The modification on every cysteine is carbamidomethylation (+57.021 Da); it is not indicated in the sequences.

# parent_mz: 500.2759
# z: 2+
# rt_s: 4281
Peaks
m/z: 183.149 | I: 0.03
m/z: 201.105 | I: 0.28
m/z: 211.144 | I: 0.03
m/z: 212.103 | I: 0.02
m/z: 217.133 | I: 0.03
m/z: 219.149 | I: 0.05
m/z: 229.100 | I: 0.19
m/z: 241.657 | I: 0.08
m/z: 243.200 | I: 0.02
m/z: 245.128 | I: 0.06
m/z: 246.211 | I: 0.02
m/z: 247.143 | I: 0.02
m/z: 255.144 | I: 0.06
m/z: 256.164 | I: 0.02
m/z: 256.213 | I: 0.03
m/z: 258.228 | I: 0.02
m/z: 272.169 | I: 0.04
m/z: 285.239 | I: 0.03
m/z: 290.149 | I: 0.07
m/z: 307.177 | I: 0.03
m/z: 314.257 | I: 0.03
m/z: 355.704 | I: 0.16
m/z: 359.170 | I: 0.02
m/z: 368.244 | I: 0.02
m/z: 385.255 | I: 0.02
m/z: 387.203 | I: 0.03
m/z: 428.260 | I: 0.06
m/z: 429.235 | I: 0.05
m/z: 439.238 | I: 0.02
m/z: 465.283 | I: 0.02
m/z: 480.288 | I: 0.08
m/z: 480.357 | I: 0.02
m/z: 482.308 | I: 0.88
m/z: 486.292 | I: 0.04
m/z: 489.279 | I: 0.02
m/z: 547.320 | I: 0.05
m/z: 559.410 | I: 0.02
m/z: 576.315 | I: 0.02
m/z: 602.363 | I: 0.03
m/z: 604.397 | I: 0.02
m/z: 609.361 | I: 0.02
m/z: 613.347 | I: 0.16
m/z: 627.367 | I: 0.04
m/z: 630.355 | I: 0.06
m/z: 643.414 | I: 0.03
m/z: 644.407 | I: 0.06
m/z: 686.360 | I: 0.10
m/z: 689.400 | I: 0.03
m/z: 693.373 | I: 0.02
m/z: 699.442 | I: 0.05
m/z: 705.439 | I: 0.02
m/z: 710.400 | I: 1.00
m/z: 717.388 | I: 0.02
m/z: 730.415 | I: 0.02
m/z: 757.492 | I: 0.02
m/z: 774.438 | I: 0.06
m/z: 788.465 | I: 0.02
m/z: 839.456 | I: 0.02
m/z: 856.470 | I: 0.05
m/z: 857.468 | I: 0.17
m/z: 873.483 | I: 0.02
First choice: [Carbamyl]-VFPMPLPR
Confidence: 0.99
PTMs: carbamylation on the N-terminus
Theoretical neutral mass: 998.5372 Da
Intensity explained: 73%
Protein match: Condensin complex subunit 2 (NCAPH, Q15003)
Species: Homo sapiens
Order not shown by the fragments: P7-R8
Ions assigned: 710.400 y6, 482.308 y4, 201.105 int. PM-28, 229.100 int. PM, 857.468 y7, 355.704 y6^2, 613.347 y5, 241.657 y4^2, 290.149 b2, 245.128 int. FP, 255.144 y2-17, 429.235 y7^2, 272.169 y2, 387.203 b3, 211.144 int. PL, 217.133 int. FP-28, 307.177 y5^2, 183.149 int. PL-28, 465.283 y4-17, 693.373 y6-17, 385.255 y3, 439.238 int. PMPL

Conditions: Material from Homo sapiens was analysed. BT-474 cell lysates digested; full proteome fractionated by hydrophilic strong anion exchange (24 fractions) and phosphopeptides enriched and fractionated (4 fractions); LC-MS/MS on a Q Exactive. Sample details: strain: BT-474; material: cultured breast cancer cells; extract: full proteome, hydrophilic strong anion exchange fractionation; fraction: 1. Digestion: trypsin. Precursors were fragmented using HCD.